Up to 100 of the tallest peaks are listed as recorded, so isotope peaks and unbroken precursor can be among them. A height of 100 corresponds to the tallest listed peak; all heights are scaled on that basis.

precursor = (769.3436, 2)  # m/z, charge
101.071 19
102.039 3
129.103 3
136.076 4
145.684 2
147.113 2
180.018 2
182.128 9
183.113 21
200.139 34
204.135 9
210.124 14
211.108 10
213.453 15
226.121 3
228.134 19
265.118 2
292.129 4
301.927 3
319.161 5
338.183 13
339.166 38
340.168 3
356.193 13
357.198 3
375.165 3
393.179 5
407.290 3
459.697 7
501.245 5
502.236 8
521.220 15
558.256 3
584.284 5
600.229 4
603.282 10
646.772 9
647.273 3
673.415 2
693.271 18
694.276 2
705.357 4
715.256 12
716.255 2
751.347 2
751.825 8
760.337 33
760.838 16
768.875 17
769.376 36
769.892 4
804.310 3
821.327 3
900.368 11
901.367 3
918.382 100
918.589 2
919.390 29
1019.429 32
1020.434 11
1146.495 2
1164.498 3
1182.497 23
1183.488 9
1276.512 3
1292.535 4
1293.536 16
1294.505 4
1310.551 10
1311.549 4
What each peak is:
- 147.113: y1 +K
- 204.135: y2 +G
- 319.161: y3 +D
- 521.220: y5 +SD
- 693.271: y7 +GD
- 821.327: y8 +Q
- 918.382: y9 +P
- 459.697: y9(2+)
- 1019.429: y10 +T
- 1182.497: y11 +Y
- 1310.551: y12 +Q
- 228.134: b2 +QV
- 356.193: b3 +Q
- 129.103: y1-H2O
- 900.368: y9-H2O
- 1292.535: y12-H2O
- 1293.536: y12-NH3
- 646.772: y12-H2O(2+)
- 210.124: b2-H2O
- 211.108: b2-NH3
- 338.183: b3-H2O
- 339.166: b3-NH3
- 501.245: b4-H2O
- 603.282: b5-NH3
- 101.071: a1
- 200.139: a2
- 760.337: p-H2O(2+)
- 226.121: int(PQ)
- 265.118: int(YT)
- 292.129: int(QY)
- 375.165: int(QYT-H2O)
- 393.179: int(QYT)
- 600.229: int(PQGDSD)
- 136.076: immonium Y
- 340.168: b3-NH3 13C
- 357.198: b3 13C
- 647.273: y12-H2O(2+) 13C
- 694.276: y7 13C
- 760.838: p-H2O(2+) 13C
- 901.367: y9-H2O 13C
- 919.390: y9 13C
- 1020.434: y10 13C
- 1311.549: y12 13C
Interpretation: QVQYTPQGDSDDGK (prob. 0.99)
Theoretical neutral mass: 1536.6692 Da
Precursor error: +2.2 ppm
Matched intensity: 76%
Cleavages seen: 10 of 13
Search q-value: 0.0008
Organism: Mus musculus
Precursor neutral mass: 1536.673 Da

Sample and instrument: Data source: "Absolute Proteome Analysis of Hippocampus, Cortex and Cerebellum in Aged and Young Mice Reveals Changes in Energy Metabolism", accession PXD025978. Species: Mus musculus. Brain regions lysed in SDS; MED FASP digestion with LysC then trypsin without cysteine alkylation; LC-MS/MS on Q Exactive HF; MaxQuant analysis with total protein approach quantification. Experimental condition: strain: C57BL/10J; extract: SDS lysate, MED FASP LysC and trypsin digest. Peptides were produced with trypsin as the protease. Instrument: Q Exactive HF; fragmentation: HCD.